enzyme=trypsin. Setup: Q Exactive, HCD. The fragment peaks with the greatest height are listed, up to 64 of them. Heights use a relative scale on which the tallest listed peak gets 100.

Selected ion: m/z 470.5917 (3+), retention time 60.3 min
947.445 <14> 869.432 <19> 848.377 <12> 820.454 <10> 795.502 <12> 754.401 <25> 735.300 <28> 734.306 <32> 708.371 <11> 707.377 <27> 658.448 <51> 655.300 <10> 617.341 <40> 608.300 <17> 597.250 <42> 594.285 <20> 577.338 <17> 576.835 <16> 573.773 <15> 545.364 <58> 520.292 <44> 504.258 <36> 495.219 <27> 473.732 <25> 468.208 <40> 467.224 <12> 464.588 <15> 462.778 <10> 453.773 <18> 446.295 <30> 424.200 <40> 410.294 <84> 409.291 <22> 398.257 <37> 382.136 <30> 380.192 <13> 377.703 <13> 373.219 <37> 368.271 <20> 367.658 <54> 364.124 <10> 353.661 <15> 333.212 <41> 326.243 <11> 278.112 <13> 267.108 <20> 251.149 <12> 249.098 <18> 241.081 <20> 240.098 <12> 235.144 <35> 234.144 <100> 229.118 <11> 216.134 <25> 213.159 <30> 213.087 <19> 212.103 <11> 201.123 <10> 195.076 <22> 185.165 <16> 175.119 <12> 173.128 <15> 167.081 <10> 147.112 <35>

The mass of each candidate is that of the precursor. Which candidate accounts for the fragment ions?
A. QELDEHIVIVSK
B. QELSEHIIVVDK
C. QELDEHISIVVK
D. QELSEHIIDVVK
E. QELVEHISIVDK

A, that is, QELDEHIVIVSK. Number of matched b and y ions: 11 for A, 3 for B, 9 for C, 4 for D and 3 for E.

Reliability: 99%
Peaks accounted for:
147.112: y1
185.165: internal IV-CO
201.123: internal LD-CO
213.159: internal IV
216.134: y2-H2O
229.118: internal LD
234.144: y2
240.098: b2-H2O
241.081: b2-NH3
249.098: internal EH-H2O
251.149: internal HI
267.108: internal EH
326.243: internal IVI
333.212: y3
364.124: internal DEH-H2O
367.658: b6-H2O(2+)
380.192: internal EHI
382.136: internal DEH
398.257: y7(2+)
424.200: b7-H2O(2+)
446.295: y4
453.773: y8-H2O(2+)
462.778: y8(2+)
464.588: precursor-H2O(3+)
468.208: b4-H2O
473.732: b8-H2O(2+)
495.219: internal LDEH
520.292: y9(2+)
545.364: y5
576.835: y10(2+)
577.338: y10(2+) 13C
597.250: b5-H2O
658.448: y6
734.306: b6-H2O
795.502: y7
848.377: b7-NH3
947.445: b8-NH3